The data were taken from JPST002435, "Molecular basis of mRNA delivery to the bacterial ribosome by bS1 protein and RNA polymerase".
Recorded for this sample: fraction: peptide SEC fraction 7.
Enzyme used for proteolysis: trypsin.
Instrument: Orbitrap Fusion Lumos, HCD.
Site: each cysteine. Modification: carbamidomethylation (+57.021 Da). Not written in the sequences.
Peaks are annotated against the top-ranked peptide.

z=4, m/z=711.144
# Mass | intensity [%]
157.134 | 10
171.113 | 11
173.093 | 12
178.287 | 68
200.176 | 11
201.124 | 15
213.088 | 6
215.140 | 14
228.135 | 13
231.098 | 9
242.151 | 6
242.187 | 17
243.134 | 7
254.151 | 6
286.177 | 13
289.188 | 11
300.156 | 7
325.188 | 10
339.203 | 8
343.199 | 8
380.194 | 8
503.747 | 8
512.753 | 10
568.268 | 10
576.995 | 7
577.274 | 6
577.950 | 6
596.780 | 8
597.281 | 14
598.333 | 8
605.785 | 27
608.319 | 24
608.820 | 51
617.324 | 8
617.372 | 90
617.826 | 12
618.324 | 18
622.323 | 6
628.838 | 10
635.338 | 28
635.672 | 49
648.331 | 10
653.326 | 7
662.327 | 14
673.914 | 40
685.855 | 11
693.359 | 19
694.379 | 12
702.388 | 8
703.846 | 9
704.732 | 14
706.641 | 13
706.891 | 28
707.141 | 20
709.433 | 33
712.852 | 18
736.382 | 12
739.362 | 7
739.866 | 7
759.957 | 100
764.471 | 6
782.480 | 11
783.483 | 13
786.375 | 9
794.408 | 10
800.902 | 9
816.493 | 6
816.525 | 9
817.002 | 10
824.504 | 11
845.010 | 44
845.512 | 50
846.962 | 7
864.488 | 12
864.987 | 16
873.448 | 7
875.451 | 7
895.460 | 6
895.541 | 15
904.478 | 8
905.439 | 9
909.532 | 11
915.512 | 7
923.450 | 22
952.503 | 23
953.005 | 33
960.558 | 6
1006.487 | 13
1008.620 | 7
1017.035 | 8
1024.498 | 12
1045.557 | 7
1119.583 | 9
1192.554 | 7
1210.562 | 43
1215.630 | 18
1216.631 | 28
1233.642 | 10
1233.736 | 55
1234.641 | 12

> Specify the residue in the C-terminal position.
That is lysine (K).

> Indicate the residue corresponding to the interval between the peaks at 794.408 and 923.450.
The separation is 129.042, consistent with glutamate (E) at residue mass 129.043.

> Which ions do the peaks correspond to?
171.113: GI internal, 173.093: AT internal, 201.124: LS internal, 213.088: TE-H2O internal, 215.140: a2, 228.135: LN internal, 231.098: TE internal, 242.151: GAI internal, 243.134: b2, 286.177: ITA internal, 300.156: EGI internal, 339.203: ALPG internal, 343.199: GITA internal, 380.194: b3, 503.747: b9-H2O²⁺, 512.753: b9²⁺, 568.268: b10-H2O²⁺, 577.274: b10²⁺, 596.780: b11-H2O²⁺, 598.333: y5, 605.785: b11²⁺, 617.372: y12²⁺, 622.323: b5, 653.326: b12-H2O²⁺, 662.327: b12²⁺, 673.914: y13²⁺, 693.359: b6, 703.846: b13-H2O²⁺, 706.641: parent-H2O⁴⁺, 706.891: parent-NH3⁴⁺, 707.141: parent-NH3⁴⁺ 13C, 709.433: y14²⁺, 712.852: b13²⁺, 739.362: b14-H2O²⁺, 739.866: b14-H2O²⁺ 13C, 759.957: y15²⁺, 794.408: b7, 816.493: y16²⁺, 817.002: y16²⁺ 13C, 824.504: y7, 845.010: y17²⁺, 845.512: y17²⁺ 13C, 895.460: a8, 895.541: y8, 905.439: b8-H2O, 909.532: y18²⁺, 923.450: b8, 1006.487: b9-H2O, 1008.620: y9, 1024.498: b9, 1192.554: b11-H2O, 1210.562: b11, 1233.736: y12

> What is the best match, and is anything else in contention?
LEHIEATETEGITALPGAIALLSHLNK
Probability correct: 99%
Alternatives: none

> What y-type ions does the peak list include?
y5, y7, y8, y9, y12, y13, y14, y15, y16, y17 and y18.

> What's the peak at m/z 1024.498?
The signal at m/z 1024.498 corresponds to b9, namely the first 9 residues (LEHIEATET), charge 1+.